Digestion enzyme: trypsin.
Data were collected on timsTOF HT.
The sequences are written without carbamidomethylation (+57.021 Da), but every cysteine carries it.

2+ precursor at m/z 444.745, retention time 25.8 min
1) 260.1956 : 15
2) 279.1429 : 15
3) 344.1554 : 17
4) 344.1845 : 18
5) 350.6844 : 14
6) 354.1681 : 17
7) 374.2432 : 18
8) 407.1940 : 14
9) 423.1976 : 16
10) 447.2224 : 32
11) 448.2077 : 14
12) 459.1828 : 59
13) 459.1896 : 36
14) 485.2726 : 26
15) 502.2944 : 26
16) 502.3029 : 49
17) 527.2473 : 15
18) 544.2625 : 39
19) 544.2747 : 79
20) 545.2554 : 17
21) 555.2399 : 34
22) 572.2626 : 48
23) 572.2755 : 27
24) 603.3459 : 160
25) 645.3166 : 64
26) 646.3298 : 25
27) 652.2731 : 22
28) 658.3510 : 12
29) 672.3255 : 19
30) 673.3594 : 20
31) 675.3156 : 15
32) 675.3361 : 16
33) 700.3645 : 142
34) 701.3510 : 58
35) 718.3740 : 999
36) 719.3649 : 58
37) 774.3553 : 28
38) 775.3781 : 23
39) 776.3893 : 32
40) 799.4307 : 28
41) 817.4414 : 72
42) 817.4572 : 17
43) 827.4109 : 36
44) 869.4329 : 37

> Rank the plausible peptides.
AVDTQNIK
Estimated probability: 0.99

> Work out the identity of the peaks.
y2 260.1956; internal TQN 344.1554; y6-H2O++ 350.6844; y3 374.2432; internal DTQN 459.1828; y4-NH3 485.2726; y4 502.2944; y5 603.3459; y6-H2O 700.3645; y6-NH3 701.3510; y6 718.3740; y7-H2O 799.4307; y7 817.4414